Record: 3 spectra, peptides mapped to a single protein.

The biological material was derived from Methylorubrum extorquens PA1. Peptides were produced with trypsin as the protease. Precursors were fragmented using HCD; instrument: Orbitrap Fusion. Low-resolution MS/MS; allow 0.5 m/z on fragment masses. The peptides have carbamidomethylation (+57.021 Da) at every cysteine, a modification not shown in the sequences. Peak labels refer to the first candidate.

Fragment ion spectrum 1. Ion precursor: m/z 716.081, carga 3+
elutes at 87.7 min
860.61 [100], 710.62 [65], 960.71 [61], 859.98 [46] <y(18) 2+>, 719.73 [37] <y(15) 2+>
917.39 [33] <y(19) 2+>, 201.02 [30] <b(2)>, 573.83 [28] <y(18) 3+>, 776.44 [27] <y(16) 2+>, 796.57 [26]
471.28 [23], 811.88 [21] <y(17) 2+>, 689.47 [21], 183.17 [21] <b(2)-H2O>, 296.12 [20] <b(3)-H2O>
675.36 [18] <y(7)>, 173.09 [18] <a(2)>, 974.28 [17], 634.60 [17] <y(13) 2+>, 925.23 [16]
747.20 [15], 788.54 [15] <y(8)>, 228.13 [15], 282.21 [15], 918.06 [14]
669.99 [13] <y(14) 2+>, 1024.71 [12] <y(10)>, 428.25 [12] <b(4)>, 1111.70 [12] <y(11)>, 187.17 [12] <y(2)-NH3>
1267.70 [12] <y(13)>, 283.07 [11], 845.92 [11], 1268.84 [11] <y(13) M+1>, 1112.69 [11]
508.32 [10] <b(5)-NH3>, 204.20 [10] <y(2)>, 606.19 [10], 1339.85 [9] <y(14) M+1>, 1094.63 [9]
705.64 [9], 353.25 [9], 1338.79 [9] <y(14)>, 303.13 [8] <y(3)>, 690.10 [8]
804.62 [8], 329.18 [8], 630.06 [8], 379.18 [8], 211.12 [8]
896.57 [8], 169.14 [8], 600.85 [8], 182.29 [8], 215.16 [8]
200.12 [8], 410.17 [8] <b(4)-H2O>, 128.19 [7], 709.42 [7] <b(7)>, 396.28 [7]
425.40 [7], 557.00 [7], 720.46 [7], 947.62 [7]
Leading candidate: VTINPAIVAGVSHVIGSVEVGK - 99%

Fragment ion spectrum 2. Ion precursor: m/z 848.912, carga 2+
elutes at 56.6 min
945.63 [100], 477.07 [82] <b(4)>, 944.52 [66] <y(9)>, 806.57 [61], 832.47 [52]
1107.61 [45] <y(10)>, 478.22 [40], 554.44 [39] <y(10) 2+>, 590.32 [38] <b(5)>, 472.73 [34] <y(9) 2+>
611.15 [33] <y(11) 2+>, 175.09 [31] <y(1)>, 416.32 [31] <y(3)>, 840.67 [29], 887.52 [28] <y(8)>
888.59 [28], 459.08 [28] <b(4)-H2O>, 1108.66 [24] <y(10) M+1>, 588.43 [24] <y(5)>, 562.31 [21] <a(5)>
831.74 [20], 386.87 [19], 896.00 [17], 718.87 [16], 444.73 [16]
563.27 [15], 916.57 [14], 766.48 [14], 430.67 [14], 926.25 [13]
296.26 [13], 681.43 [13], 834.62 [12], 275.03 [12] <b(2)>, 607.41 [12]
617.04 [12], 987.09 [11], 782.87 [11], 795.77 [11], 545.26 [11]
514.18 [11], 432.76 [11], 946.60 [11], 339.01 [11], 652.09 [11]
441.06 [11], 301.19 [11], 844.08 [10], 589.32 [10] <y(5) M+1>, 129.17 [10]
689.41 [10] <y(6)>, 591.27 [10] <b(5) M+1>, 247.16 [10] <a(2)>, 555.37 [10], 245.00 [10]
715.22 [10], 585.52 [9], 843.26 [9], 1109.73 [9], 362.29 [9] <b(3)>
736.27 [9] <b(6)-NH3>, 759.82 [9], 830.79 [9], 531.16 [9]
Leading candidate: [Gln->pyro-Glu]-QYSDLYGPTTGDKIR - 99%

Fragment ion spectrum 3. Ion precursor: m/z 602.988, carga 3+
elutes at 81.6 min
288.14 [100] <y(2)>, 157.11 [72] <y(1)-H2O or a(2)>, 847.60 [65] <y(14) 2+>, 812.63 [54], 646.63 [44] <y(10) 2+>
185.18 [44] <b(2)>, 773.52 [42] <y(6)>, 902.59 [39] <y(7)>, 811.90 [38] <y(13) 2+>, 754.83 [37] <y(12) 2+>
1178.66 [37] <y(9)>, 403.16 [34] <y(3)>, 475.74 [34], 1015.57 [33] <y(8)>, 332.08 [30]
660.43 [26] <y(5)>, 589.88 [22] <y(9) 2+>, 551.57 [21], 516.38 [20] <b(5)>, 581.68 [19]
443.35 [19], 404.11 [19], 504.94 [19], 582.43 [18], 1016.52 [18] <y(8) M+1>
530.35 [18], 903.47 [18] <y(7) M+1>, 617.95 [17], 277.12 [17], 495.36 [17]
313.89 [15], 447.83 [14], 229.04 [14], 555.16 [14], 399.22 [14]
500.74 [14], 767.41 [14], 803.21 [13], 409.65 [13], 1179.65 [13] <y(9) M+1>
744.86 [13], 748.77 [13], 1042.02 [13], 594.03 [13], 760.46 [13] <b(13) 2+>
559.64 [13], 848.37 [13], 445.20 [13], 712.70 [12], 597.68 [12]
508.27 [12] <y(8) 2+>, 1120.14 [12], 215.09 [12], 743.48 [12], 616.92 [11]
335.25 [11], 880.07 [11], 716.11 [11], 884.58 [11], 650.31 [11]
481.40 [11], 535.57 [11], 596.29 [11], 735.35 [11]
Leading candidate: LADTDLYIEIEKDLR - 99%

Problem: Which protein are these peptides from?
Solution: Urease subunit alpha (ureC, A0A1S1P8W5).

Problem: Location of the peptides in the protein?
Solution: QYSDLYGPTTGDKIR (8-22), LADTDLYIEIEKDLR (23-37), VTINPAIVAGVSHVIGSVEVGK (412-433).

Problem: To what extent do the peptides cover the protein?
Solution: That is 52 of 572 residues, so 9%.